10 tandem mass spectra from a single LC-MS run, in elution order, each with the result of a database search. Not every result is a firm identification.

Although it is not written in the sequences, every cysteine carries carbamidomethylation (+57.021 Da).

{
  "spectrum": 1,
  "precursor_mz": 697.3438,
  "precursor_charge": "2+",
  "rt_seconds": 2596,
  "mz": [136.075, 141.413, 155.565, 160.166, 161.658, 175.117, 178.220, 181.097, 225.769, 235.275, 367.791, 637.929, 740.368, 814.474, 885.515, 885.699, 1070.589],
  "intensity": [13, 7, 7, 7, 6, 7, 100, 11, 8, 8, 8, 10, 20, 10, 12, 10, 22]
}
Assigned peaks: y1 +R = 175.12, y5 = 814.47, y6 +A = 885.52, y8 +AN = 1070.59, immonium Y = 136.08
Sequence: YCANAFK[+114.0429]LHR
ID confidence: probable, 90%
Calculated mass: 1392.6721 Da; Bonds covered: 4 of 9; Measured neutral mass: 1392.673 Da

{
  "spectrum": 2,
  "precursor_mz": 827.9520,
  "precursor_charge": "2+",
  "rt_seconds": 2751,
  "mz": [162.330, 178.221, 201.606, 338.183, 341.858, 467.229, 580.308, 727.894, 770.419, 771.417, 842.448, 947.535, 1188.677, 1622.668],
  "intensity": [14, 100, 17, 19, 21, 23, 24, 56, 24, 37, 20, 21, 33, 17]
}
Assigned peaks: y7 = 947.54, y9 +LQ = 1188.68, y11++ +HE = 727.89, b3 +VTH = 338.18, b4 +E = 467.23, b5 +L = 580.31
Sequence: VTHELQAMKDK[+114.0429]IK
ID confidence: uncertain, 45%
Other possibilities: VTHELQAMK[+114.0429]DKIK (uncertain, 40%)
Localization is not certain.
Measured neutral mass: 1653.889 Da

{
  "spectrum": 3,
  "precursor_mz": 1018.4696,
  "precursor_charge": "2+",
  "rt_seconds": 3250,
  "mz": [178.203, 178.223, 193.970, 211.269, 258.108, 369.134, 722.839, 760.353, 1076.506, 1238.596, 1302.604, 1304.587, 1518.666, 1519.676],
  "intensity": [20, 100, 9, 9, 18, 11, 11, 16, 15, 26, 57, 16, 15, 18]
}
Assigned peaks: y9 = 1076.51, y11 +PE = 1302.60, b3 +AAD = 258.11, b15 = 1518.67, y11-CH4SO = 1238.60, b15 isotope = 1519.68
Sequence: AADFLSEPEGGPEM[+15.9949]AK[+114.0429]EK
ID confidence: uncertain, 55%
Measured neutral mass: 2034.925 Da

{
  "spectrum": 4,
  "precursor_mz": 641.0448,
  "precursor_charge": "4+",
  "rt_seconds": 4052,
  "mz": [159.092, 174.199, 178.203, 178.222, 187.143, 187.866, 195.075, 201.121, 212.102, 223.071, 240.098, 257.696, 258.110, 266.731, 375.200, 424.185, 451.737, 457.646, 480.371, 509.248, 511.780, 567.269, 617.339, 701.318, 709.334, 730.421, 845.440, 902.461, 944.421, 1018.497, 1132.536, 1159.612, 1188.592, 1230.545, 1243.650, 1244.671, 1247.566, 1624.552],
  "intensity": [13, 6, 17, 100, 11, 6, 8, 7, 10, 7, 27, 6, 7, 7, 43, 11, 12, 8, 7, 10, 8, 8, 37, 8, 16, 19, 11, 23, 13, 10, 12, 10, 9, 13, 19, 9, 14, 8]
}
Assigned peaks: y4 = 375.20, y5 +K[+114.0429] = 617.34, y6 +L = 730.42, y7 +D = 845.44, y8 +G = 902.46, y8++ = 451.74, y9++ +D = 509.25, y10 +D = 1132.54, y11 +D = 1247.57, y13++ +GL = 709.33, y16++ +HFW = 944.42, y18+++ +VD = 701.32, b2 +EQ = 258.11, y11-NH3 = 1230.55, b2-H2O = 240.10, int(TV) = 201.12, immonium W = 159.09
Sequence: EQTTVDHFWGLDDDGDLK[+114.0429]GGNK
ID confidence: secure, 98%
Calculated mass: 2560.1466 Da; Bonds covered: 12 of 21; Measured neutral mass: 2560.150 Da

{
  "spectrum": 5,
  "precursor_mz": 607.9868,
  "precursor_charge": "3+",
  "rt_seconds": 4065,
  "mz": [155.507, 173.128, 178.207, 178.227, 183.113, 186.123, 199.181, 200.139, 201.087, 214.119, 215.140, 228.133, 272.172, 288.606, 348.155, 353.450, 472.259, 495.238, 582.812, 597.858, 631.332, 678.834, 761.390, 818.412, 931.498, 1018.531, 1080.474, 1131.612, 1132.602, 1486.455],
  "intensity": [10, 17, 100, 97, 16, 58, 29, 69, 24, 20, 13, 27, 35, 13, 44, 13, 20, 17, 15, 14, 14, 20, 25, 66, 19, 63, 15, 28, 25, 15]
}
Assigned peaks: y5 = 761.39, y6 +G = 818.41, y7 +L = 931.50, y8 +S = 1018.53, y9 +L = 1131.61, b2 +NL = 228.13, a2 = 200.14
Sequence: NLFSQTLSLGSQK[+114.0429]ER
ID confidence: probable, 90%
Calculated mass: 1820.9381 Da; Bonds covered: 6 of 14; Measured neutral mass: 1820.939 Da

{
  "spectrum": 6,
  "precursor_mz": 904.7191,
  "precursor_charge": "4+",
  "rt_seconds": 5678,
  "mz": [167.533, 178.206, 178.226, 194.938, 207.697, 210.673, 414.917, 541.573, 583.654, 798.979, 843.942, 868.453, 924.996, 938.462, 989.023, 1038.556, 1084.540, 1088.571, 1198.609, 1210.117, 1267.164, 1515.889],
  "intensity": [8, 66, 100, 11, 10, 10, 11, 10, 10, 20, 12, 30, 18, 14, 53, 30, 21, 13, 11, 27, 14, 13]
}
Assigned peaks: y8 = 1084.54, b17++ = 868.45, b18++ +I = 925.00, b19++ +Q = 989.02, b20++ +V = 1038.56, b23++ +VDE = 1210.12
Sequence: RGLPQLGTLGAGNHYAEIQVVDEIFNEYAAK[+114.0429]K
ID confidence: uncertain, 50%
Other possibilities: RGLPQLGTLGAGNHYAEIQVVDEIFNEYAAKK[+114.0429] (outside chance, 5%)
Localization is not certain.
Measured neutral mass: 3614.847 Da

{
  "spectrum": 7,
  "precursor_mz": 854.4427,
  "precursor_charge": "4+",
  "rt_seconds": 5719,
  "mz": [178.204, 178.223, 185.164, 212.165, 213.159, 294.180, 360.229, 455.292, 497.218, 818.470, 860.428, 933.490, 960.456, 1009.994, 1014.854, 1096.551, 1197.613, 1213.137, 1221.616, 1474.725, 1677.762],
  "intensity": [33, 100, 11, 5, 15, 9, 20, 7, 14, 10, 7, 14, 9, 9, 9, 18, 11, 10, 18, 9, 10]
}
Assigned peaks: y8 = 818.47, y9 +D = 933.49, y10 +Y = 1096.55, y11 +T = 1197.61, y14 +GGY = 1474.73, y22++ = 1221.62, b2 +IV = 213.16, b3 +F = 360.23, b8 = 860.43, a2 = 185.16
Sequence: IVFVPGCSIPLTIVK[+114.0429]SDGGYTYDTSDLAAIK
ID confidence: probable, 90%
Calculated mass: 3413.7429 Da; Bonds covered: 9 of 30; Measured neutral mass: 3413.742 Da

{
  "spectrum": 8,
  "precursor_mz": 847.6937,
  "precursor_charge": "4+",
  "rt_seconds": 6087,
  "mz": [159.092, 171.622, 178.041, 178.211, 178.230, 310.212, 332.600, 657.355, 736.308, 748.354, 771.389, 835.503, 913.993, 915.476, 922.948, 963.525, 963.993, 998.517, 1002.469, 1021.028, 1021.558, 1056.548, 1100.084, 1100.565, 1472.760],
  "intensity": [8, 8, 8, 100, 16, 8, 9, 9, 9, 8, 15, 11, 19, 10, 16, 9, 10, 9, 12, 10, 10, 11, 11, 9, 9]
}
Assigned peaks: y7 = 771.39, y15++ = 913.99, y16++ +V = 963.53, y17++ +D = 1021.03, y18++ +A = 1056.55, y19++ +S = 1100.08, int(VPL) = 310.21
Sequence: ATPLSSTVTLSMSADVPLVVEYK[+114.0429]IADMGHLK
ID confidence: uncertain, 55%
Measured neutral mass: 3386.746 Da

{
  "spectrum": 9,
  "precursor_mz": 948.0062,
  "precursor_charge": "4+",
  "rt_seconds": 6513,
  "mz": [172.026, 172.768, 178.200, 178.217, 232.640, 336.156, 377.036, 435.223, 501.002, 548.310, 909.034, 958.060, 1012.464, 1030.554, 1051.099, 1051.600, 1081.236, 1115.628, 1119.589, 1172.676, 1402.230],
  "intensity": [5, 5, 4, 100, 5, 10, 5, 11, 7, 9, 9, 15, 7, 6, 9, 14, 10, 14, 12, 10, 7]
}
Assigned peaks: y16++ = 958.06, y17++ +W = 1051.10, y18++ +E = 1115.63, y27+++ = 1081.24, b3 +TYA = 336.16, b4 +V = 435.22, b5 +I = 548.31, y17++ isotope = 1051.60
Sequence: TYAVIPLNDECGIIEWVNNTAGLRPILTK[+114.0429]LYK
ID confidence: uncertain, 55%
Measured neutral mass: 3787.996 Da

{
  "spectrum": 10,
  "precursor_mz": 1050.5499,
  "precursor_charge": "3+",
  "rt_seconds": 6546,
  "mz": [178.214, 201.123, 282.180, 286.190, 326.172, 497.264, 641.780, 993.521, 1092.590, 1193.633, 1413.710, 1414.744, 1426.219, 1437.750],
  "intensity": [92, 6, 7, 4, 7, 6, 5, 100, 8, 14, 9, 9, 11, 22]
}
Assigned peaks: y8 = 993.52, y8++ = 497.26, y9 +V = 1092.59, y10 +T = 1193.63, y12 +PF = 1437.75, b2 +IS = 201.12, b3-H2O = 282.18, int(PID) = 326.17
Sequence: ISVPIDLQK[+114.0429]VDQFDPFTVPTISFICR
ID confidence: uncertain, 60%
Measured neutral mass: 3148.628 Da

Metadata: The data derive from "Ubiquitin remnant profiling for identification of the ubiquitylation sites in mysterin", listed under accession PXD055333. The sample material stems from Homo sapiens. Conditions of this sample: strain: HEK293T; material: cells; genotype: mysterin wild type overexpression; extract: K-ε-GG ubiquitin remnant peptide enrichment. The digest was prepared with trypsin. Data were collected with HCD fragmentation on Orbitrap Fusion Lumos.